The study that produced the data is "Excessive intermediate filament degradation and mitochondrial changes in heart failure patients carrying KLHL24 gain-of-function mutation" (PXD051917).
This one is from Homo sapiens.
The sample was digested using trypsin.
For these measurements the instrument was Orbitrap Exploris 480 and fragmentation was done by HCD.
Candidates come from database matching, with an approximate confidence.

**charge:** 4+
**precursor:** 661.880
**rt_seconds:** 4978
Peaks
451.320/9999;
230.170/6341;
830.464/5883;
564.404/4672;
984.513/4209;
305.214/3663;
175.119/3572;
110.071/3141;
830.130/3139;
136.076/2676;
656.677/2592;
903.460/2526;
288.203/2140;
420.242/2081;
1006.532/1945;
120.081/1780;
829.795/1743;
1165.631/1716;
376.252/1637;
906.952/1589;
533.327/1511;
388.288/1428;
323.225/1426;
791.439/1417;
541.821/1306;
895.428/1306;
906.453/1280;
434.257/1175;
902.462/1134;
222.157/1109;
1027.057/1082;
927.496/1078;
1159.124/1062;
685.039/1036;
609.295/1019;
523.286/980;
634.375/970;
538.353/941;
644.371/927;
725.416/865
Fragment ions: 451.320 [y1 +K[+304.2071]], 564.404 [y2 +I], 541.821 [b4²⁺], 927.496 [b10²⁺], 984.513 [b11²⁺ +N], 656.677 [b11³⁺], 902.462 [y12-NH3²⁺], 725.416 [b7-NH3²⁺], 305.214 [cleaved tag]
Candidate: [+304.2071]-SK[+304.2071]EEIRDEEENIIK[+304.2071]
Estimated probability: 90%
Mods: a TMTpro tag on the N-terminus, a TMTpro tag on K2 and a TMTpro tag on K14
Monoisotopic mass: 2643.4901 Da
Intensity explained: 33%
Backbone bonds with an ion: 5 of 13
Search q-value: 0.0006
Protein: DnaJ homolog subfamily C member 25 (DNAJC25, Q9H1X3)
Residues: 210-223
Organism: Homo sapiens
Precursor neutral mass: 2643.491 Da
Order not shown by the fragments: S1-E4, I5-E10